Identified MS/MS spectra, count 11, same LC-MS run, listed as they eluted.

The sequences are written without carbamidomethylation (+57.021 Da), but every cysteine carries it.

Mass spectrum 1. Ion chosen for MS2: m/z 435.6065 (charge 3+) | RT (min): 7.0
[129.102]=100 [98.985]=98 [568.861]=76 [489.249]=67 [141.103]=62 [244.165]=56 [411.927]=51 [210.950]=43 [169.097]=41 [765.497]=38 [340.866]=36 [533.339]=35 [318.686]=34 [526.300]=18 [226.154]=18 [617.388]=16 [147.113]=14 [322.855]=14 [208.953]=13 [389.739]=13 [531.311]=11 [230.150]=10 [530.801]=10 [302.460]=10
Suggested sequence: APAATKPKAPKPK
Reliability: 99%
Mods: none | Precursor mass error: +0.0 ppm | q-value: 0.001
Ions assigned:
y1: 147.11
y2: 244.17
y7: 765.50
y10 2+: 533.34
y11 2+: 568.86
y12 2+: 617.39
y12 3+: 411.93
b2: 169.10
y1-H2O: 129.10
y2-H2O: 226.15
a2: 141.10

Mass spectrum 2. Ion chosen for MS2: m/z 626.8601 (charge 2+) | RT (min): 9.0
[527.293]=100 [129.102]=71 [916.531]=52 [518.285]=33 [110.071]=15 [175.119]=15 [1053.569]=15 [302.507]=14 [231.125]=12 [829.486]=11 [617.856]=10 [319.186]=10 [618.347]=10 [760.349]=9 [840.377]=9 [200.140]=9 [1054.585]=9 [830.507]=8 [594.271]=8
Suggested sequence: AKHSDLLANKR
Reliability: 90%
Mods: none | Precursor mass error: +0.7 ppm | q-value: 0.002
Ions assigned:
y1: 175.12
y7: 829.49
y8: 916.53
y9: 1053.57
y9 2+: 527.29
b2: 200.14
y9-H2O 2+: 518.29
b3-H2O: 319.19
precursor-H2O 2+: 617.86
precursor-NH3 2+: 618.35
imm. H: 110.07

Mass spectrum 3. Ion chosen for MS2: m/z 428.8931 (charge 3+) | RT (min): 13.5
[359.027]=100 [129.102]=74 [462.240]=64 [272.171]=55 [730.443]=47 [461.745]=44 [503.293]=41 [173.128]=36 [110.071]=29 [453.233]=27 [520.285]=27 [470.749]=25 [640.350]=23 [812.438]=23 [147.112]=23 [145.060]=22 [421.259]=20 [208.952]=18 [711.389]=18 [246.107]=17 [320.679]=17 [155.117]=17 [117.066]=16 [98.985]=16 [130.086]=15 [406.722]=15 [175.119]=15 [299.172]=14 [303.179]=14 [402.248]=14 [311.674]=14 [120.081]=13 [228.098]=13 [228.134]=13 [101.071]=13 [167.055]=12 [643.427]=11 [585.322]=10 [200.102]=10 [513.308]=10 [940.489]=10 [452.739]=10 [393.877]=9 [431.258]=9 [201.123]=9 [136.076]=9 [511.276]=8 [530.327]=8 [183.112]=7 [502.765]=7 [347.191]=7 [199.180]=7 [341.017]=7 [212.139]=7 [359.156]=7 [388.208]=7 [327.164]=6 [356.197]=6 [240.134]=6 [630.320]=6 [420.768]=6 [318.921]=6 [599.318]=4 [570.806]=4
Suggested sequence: SGTVQTAHTVAGR
Reliability: 99%
Mods: none | Precursor mass error: -0.6 ppm | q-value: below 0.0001
Ions assigned:
y1: 175.12
y3: 303.18
y4: 402.25
y5: 503.29
y6: 640.35
y6 2+: 320.68
y7: 711.39
y7 2+: 356.20
y8: 812.44
y8 2+: 406.72
y9: 940.49
y9 2+: 470.75
y10 2+: 520.29
y11 2+: 570.81
y12 2+: 599.32
b2: 145.06
b3: 246.11
y6-H2O 2+: 311.67
y7-H2O 2+: 347.19
y9-H2O 2+: 461.75
y9-NH3 2+: 462.24
y10-H2O 2+: 511.28
b3-H2O: 228.10
b4-H2O: 327.16
a2: 117.07
internal-TV-CO: 173.13
internal-TV-H2O: 183.11
internal-TV: 201.12
internal-VQ: 228.13
imm. Q: 101.07
imm. H: 110.07

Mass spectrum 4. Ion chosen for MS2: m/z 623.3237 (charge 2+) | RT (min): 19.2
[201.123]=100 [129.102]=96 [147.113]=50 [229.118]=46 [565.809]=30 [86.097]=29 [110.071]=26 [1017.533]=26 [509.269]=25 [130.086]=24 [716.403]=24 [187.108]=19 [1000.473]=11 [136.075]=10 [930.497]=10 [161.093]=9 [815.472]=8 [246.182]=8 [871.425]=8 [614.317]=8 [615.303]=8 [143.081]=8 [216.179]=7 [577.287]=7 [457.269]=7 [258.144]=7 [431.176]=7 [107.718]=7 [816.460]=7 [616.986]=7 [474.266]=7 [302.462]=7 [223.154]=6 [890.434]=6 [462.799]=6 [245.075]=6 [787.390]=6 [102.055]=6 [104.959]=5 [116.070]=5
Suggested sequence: DLSDVNKNNVK
Reliability: 99%
Mods: none | Precursor mass error: -2.6 ppm | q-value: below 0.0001
Ions assigned:
y1: 147.11
y2: 246.18
y4: 474.27
y6: 716.40
y7: 815.47
y8: 930.50
y9: 1017.53
y9 2+: 509.27
y10 2+: 565.81
b2: 229.12
b4: 431.18
b9: 1000.47
y1-H2O: 129.10
y1-NH3: 130.09
a2: 201.12
precursor-H2O 2+: 614.32
imm. L/I: 86.10

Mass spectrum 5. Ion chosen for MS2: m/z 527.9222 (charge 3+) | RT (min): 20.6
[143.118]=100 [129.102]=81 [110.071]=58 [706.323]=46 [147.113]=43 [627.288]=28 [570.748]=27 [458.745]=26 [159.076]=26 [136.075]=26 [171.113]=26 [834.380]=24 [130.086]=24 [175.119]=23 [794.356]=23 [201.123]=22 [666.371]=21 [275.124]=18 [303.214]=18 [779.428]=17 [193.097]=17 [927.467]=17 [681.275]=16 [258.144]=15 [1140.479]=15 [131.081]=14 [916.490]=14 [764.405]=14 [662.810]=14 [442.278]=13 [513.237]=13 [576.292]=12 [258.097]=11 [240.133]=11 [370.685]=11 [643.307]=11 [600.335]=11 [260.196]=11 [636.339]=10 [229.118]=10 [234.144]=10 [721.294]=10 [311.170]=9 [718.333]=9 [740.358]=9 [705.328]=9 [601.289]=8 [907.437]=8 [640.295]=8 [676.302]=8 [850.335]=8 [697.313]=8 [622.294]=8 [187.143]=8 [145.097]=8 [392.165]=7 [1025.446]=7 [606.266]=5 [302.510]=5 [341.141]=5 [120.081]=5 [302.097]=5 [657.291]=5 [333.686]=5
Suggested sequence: GISAIDEDDHPEKR
Reliability: 99%
Mods: none | Precursor mass error: +1.1 ppm | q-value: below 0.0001
Ions assigned:
y1: 175.12
y2: 303.21
y5: 666.37
y5 2+: 333.69
y8 2+: 513.24
y9: 1140.48
y9 2+: 570.75
y10 2+: 627.29
y11 2+: 662.81
y12 2+: 706.32
b2: 171.11
b3: 258.14
y12-H2O 2+: 697.31
b3-H2O: 240.13
b4-H2O: 311.17
a2: 143.12
imm. H: 110.07
Probable second peptide in the scan: HHNYELIK/2 at m/z 527.28, with y1 147.11, y2 260.20, b2 275.12, b5 681.28, y6 779.43, b6 794.36, b7 907.44, y7 916.49

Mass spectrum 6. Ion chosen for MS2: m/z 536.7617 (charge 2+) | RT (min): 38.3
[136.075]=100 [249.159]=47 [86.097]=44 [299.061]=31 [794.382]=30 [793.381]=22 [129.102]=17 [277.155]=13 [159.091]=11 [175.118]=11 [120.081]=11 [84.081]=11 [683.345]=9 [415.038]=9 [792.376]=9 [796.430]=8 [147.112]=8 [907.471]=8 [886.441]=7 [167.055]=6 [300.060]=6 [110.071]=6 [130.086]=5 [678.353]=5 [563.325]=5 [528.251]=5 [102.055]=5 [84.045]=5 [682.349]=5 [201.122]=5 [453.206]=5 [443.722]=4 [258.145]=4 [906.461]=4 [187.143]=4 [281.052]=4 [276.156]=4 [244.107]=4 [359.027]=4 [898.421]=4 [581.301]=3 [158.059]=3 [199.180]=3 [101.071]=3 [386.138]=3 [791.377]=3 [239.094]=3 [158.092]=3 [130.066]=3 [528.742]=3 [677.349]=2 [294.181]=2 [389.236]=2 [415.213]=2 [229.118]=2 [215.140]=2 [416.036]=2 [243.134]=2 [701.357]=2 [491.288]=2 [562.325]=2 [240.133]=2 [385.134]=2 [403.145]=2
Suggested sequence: WGFTKYDR
Reliability: 99%
Mods: none | Precursor mass error: -4.6 ppm | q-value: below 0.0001
Ions assigned:
y1: 175.12
y3: 453.21
y4: 581.30
y5: 682.35
y6 2+: 415.21
y7: 886.44
y7 2+: 443.72
b2: 244.11
y1-NH3: 158.09
precursor-NH3 2+: 528.25
imm. K-NH3: 84.08
imm. F: 120.08
imm. Y: 136.08
imm. W: 159.09

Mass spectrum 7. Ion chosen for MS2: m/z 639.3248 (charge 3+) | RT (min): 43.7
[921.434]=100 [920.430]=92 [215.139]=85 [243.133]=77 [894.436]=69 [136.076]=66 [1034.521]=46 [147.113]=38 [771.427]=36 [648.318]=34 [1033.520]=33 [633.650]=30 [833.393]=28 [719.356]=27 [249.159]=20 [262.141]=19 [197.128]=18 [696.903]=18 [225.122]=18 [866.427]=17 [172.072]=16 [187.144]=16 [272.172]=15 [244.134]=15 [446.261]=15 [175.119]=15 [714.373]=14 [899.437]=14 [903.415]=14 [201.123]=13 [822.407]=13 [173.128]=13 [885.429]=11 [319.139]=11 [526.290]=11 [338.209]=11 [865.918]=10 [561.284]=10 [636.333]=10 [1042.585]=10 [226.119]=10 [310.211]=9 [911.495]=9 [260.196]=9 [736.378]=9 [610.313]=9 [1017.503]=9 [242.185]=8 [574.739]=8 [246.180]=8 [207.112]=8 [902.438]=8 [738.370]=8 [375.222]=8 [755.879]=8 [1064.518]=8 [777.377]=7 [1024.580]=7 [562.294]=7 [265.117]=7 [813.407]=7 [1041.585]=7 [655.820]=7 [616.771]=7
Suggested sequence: KGSTDYIRPYELSCVK
Reliability: 99%
Mods: only the fixed ones | Precursor mass error: +0.8 ppm | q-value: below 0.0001
Ions assigned:
y1: 147.11
y2: 246.18
y11 2+: 714.37
y13 2+: 822.41
y14 2+: 865.92
y15 2+: 894.44
b11 2+: 655.82
b13 2+: 755.88
b15 2+: 885.43
y13-H2O 2+: 813.41
precursor-NH3 3+: 633.65
imm. Y: 136.08
y14 2+ M+1: 866.43

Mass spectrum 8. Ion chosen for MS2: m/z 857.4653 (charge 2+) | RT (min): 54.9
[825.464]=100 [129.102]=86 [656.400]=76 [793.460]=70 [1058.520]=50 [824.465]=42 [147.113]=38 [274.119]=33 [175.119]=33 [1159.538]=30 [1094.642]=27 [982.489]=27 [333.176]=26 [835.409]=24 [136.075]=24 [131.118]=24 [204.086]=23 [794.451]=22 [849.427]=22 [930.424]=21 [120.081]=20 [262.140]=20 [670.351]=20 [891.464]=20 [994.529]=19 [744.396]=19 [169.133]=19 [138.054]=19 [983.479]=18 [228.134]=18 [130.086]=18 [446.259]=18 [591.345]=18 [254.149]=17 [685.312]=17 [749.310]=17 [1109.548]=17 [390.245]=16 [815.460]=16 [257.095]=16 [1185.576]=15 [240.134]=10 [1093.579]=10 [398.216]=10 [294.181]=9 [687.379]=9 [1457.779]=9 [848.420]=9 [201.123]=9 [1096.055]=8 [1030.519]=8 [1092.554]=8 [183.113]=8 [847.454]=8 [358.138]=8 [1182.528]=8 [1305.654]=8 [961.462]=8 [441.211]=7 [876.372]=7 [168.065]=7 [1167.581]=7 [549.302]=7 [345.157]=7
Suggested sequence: KQGGLGEM[Oxidation]QIPLLADK
Reliability: 90%
Mods: oxidation on M8 | Precursor mass error: +1.7 ppm | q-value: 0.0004
Ions assigned:
y1: 147.11
y2: 262.14
y3: 333.18
y4: 446.26
y6: 656.40
y14: 1457.78
b7: 670.35
b10: 1058.52
y1-H2O: 129.10
y1-NH3: 130.09
b2-NH3: 240.13
b10-CH4SO: 994.53
precursor-CH4SO 2+: 825.46
internal-GGL: 228.13

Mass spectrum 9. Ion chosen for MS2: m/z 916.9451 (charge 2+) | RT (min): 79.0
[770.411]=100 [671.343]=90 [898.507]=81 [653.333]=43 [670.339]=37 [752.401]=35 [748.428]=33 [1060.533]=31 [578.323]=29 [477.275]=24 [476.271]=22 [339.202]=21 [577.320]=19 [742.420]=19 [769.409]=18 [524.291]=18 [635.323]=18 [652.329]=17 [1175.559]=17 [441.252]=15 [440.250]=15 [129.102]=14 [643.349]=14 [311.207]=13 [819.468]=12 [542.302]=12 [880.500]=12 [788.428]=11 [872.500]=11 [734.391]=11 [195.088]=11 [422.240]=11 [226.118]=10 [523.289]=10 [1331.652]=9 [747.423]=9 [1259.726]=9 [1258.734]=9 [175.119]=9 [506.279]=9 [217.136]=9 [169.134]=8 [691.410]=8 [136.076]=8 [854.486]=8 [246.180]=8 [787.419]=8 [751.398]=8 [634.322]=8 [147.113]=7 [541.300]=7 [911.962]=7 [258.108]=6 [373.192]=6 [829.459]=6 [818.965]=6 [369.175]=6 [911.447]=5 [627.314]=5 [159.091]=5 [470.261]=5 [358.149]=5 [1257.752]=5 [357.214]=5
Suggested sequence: LMQEGVDPMDLDQLTK
Reliability: 90%
Mods: none | Precursor mass error: +3.3 ppm | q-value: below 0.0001
Ions assigned:
y1: 147.11
y9: 1060.53
y10: 1175.56
y12: 1331.65
b3: 373.19
y1-H2O: 129.10
a2: 217.14

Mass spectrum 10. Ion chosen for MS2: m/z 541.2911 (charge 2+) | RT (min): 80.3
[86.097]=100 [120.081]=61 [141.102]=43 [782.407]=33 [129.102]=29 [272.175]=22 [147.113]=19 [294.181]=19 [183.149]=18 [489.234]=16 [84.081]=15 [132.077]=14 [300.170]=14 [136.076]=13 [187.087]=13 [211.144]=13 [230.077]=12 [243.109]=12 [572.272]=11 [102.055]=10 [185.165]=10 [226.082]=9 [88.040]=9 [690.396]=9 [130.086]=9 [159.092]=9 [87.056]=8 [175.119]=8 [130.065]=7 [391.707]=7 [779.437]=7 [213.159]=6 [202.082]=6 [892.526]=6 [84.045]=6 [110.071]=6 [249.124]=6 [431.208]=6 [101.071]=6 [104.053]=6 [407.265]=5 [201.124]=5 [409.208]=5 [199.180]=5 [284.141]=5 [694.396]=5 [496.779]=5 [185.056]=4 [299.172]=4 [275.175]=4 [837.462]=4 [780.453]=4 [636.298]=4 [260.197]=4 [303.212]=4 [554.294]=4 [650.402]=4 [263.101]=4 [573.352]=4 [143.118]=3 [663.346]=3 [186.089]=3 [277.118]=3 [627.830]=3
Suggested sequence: LWPIYDFK
Reliability: 99%
Mods: none | Precursor mass error: +3.0 ppm | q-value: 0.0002
Ions assigned:
y1: 147.11
y2: 294.18
y3: 409.21
y4: 572.27
y6: 782.41
y6 2+: 391.71
b2: 300.17
y1-H2O: 129.10
y1-NH3: 130.09
a2: 272.18
internal-PI-CO: 183.15
internal-PI: 211.14
internal-DF: 263.10
internal-WP: 284.14
internal-PIYD: 489.23
internal-PIYDF: 636.30
imm. K-NH3: 84.08
imm. L/I: 86.10
imm. D: 88.04
imm. F: 120.08
imm. Y: 136.08
imm. W: 159.09

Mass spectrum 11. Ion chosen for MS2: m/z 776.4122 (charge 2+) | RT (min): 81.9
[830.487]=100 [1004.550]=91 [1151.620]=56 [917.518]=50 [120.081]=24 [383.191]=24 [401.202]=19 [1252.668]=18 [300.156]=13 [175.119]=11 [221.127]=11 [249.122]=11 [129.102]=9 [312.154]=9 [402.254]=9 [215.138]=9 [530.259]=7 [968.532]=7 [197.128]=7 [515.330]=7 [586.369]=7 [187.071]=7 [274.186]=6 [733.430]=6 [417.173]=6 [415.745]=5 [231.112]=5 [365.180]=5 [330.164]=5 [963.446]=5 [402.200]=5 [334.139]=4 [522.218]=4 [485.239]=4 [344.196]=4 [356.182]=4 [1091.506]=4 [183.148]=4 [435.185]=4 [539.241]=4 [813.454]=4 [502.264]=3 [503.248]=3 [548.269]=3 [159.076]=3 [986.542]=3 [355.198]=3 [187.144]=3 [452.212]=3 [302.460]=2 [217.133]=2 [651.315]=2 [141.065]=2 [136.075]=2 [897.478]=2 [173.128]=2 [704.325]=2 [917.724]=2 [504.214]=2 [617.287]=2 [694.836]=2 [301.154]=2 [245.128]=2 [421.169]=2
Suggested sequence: ADLTFSSPFALQVR
Reliability: 99%
Mods: none | Precursor mass error: +0.4 ppm | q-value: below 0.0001
Ions assigned:
y1: 175.12
y2: 274.19
y4: 515.33
y5: 586.37
y6: 733.43
y7: 830.49
y7 2+: 415.75
y8: 917.52
y9: 1004.55
y10: 1151.62
y11: 1252.67
b2: 187.07
b3: 300.16
b4: 401.20
b5: 548.27
y7-NH3: 813.45
y9-H2O: 986.54
b4-H2O: 383.19
b5-H2O: 530.26
b6-H2O: 617.29
b7-H2O: 704.33
a2: 159.08
internal-LT-CO: 187.14
internal-LT-H2O: 197.13
internal-LT: 215.14
internal-PF-CO: 217.13
internal-TF-CO: 221.13
internal-TF-H2O: 231.11
internal-PF: 245.13
internal-TF: 249.12
internal-DLT-H2O: 312.15
internal-DLT: 330.16
imm. F: 120.08

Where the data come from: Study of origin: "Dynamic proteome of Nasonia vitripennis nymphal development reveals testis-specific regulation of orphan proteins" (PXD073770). The sample was sourced from Nasonia vitripennis. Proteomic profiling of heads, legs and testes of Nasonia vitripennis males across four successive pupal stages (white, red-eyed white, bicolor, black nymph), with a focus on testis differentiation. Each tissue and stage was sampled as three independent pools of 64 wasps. Digestion was done with trypsin. Instrument: Q Exactive HF.